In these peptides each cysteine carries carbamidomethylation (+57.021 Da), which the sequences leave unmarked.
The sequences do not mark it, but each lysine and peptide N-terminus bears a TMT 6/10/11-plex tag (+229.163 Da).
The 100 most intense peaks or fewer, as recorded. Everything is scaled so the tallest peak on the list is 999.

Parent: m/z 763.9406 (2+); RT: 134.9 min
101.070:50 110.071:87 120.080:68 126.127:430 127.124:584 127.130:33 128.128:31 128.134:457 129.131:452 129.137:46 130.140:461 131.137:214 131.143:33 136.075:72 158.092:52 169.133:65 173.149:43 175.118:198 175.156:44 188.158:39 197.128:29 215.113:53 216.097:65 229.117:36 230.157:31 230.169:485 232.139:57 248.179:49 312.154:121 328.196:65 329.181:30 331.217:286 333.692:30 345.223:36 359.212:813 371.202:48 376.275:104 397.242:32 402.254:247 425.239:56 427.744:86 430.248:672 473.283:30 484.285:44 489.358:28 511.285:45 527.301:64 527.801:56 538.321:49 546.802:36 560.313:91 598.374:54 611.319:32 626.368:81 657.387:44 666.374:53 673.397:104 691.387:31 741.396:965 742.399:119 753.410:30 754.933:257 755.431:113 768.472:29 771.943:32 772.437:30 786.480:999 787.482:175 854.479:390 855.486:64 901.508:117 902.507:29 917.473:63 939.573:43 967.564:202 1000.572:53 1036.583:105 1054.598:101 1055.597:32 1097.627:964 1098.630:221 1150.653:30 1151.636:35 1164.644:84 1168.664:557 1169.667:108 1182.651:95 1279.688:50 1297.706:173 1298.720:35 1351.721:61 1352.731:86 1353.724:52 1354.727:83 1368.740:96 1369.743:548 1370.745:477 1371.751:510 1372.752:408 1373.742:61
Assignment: EAPVDLLSQIGR, probability 99%
Calculated mass: 1525.8667 Da
Bonds covered: 11 of 11
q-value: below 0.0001
Source protein: Transmembrane protein 109 (TMEM109, A0ABI8ANI3)
Neutral mass: 1525.867 Da
Order taken from the database: none
Peak assignments:
| m/z | ion |
|---|---|
| 101.07 | immonium Q |
| 126.13 | reporter ion |
| 127.12 | reporter ion |
| 127.13 | reporter ion |
| 128.13 | reporter ion |
| 128.13 | reporter ion |
| 129.13 | reporter ion |
| 129.14 | reporter ion |
| 130.14 | reporter ion |
| 131.14 | reporter ion |
| 131.14 | reporter ion |
| 158.09 | y1-17 |
| 169.13 | int(PV-28) |
| 175.12 | y1 |
| 197.13 | int(PV) |
| 215.11 | y2-17 |
| 216.10 | int(SQ) |
| 229.12 | int(DL) |
| 230.17 | intact tag |
| 232.14 | y2 |
| 312.15 | int(PVD) |
| 328.20 | y3-17 |
| 329.18 | int(LSQ) |
| 331.22 | a1 |
| 345.22 | y3 |
| 359.21 | b1 |
| 402.25 | a2 |
| 425.24 | int(PVDL) |
| 430.25 | b2 |
| 473.28 | y4 |
| 527.30 | b3 |
| 538.32 | int(PVDLL) |
| 560.31 | y5 |
| 598.37 | a4 |
| 626.37 | b4 |
| 673.40 | y6 |
| 741.40 | b5 |
| 742.40 | b5+i |
| 754.93 | prec-18^2 |
| 755.43 | prec-18^2+i |
| 768.47 | y7-18 |
| 786.48 | y7 |
| 787.48 | y7+i |
| 854.48 | b6 |
| 855.49 | b6+i |
| 901.51 | y8 |
| 902.51 | y8+i |
| 939.57 | a7 |
| 967.56 | b7 |
| 1000.57 | y9 |
| 1036.58 | b8-18 |
| 1054.60 | b8 |
| 1055.60 | b8+i |
| 1097.63 | y10 |
| 1098.63 | y10+i |
| 1150.65 | y11-18 |
| 1151.64 | y11-17 |
| 1164.64 | b9-18 |
| 1168.66 | y11 |
| 1169.67 | y11+i |
| 1182.65 | b9 |

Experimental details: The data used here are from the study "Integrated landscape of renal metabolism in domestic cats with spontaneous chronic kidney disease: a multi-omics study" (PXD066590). Sample species: Felis catus. Sample details: material: kidney cortex. Protease: trypsin. The instrument in this experiment was Orbitrap Fusion Lumos.